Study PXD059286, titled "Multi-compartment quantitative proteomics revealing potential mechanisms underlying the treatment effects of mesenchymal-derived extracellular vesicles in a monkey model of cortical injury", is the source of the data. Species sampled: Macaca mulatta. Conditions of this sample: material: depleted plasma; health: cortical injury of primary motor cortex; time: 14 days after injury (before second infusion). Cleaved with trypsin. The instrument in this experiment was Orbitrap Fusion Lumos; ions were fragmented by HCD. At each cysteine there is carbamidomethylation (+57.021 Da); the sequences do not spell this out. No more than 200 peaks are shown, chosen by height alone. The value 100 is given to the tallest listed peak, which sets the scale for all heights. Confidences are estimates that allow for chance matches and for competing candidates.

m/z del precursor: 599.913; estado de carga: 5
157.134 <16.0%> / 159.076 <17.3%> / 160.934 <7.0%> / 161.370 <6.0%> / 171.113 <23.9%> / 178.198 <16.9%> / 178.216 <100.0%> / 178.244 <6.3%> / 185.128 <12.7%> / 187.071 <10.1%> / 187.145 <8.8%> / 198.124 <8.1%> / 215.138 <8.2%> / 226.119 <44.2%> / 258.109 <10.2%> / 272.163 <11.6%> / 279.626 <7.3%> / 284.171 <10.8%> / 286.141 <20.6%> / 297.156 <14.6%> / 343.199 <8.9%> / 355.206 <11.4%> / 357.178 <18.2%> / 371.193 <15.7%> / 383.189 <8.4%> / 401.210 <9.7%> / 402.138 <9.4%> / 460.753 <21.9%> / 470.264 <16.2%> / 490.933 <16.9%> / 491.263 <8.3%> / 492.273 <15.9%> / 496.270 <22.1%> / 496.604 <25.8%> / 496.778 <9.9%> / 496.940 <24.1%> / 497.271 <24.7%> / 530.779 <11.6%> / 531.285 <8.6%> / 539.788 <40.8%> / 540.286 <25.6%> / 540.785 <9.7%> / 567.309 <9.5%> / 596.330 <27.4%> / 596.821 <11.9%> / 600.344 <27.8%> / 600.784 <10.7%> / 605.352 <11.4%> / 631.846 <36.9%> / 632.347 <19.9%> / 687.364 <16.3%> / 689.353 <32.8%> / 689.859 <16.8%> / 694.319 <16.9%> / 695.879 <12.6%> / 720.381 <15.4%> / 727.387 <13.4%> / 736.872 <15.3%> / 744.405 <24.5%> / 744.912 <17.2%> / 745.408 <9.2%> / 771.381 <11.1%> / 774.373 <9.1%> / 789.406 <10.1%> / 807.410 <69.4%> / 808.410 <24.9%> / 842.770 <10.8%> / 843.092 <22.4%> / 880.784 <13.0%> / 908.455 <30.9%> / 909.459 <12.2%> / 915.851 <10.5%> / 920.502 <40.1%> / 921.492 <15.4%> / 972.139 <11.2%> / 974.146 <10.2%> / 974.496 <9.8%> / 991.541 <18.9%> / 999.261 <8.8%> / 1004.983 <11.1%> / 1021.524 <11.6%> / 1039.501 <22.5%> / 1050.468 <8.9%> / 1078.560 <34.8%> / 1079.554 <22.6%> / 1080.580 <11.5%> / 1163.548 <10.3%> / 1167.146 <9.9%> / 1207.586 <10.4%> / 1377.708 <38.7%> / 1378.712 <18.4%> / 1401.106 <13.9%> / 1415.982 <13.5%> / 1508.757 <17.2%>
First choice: VADALTLAVGHVDDMPQALSALSDLHAHK - almost certain
PTMs: none | Elemental formula: C130H211N37O42S | Calculated monoisotopic mass: 2994.5233 Da | Explained intensity: 65% | Backbone bonds with an ion: 20 of 28 | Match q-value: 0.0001 | Measured neutral mass: 2994.529 Da | Order taken from the database: V1-A2, T6-L7, A8-H11, V12-D13, Q17-A18, H28-K29
Peak labels: y7+ 807.410, PQ internal 226.119, y10++ 539.788, y8+ 920.502, b14+ 1377.708, b13++ 631.846, y10+ 1078.560, b14++ 689.353, y11++ 596.330, y14+++ 496.604, y10++ M+1 540.286, y7+ M+1 808.410, PQALS internal 497.271, y14++ 744.405, y14+++ M+1 496.940, b2+ 171.113, y10+ M+1 1079.554, y9++ 496.270, y8++ 460.753, b3+ 286.141, b13++ M+1 632.347, y9+ 991.541, b14+ M+1 1378.712, b4+ 357.178, SA internal 159.076, b15+ 1508.757, y14++ M+1 744.912, b14++ M+1 689.859, y13-NH3++ 687.364, b5+ 470.264, AL-CO internal 157.134, y4+ 492.273, ADAL internal 371.193, y6+ 720.381, PQA internal 297.156, AL internal 185.128, y13++ 695.879, ALS internal 272.163, y10-H2O++ 530.779, y3+ 355.206, y5+ 605.352, y22+++ 771.381, y24+++ 842.770, y2+ 284.171, ADA internal 258.109, AD internal 187.071, y7-H2O+ 789.406, y18++ 974.496, y10++ M+2 540.785, y14++ M+2 745.408, ALSA internal 343.199, LT-CO internal 187.145, y10-H2O++ M+1 531.285, LT internal 215.138, PQ-CO internal 198.124